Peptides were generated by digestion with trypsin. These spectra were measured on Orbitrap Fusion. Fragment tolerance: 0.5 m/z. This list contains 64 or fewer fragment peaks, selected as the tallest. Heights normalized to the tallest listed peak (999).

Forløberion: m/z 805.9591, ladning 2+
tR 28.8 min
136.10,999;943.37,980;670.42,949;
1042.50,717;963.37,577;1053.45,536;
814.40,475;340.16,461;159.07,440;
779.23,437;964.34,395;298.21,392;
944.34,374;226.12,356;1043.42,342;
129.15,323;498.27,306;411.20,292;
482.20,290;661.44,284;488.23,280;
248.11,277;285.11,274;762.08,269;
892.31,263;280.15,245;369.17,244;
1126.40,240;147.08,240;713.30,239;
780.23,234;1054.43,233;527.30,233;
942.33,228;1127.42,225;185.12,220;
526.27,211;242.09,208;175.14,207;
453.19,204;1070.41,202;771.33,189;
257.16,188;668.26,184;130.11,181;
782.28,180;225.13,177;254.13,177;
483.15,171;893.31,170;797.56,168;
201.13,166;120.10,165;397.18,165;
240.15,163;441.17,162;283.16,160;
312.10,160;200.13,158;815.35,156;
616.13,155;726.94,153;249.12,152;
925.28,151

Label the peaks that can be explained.
943.37 is y8+; 670.42 is y12++; 1042.50 is y9+; 814.40 is y7+; 159.07 is b2+; 944.34 is y8+ isotope; 1043.42 is y9+ isotope; 498.27 is y4+; 369.17 is b4+; 713.30 is y6+; 175.14 is y1+; 668.26 is b7+; 254.13 is b3-H2O+; 815.35 is y7+ isotope; 726.94 is y13++

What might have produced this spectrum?
ASLPSLVETNTPLLR
Probability: 0.99

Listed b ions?
b2, b4 and b7.

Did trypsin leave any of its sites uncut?
None.

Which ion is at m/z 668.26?
The ion observed at m/z 668.26 is b7+. It represents the first 7 residues (ASLPSLV), charge 1+.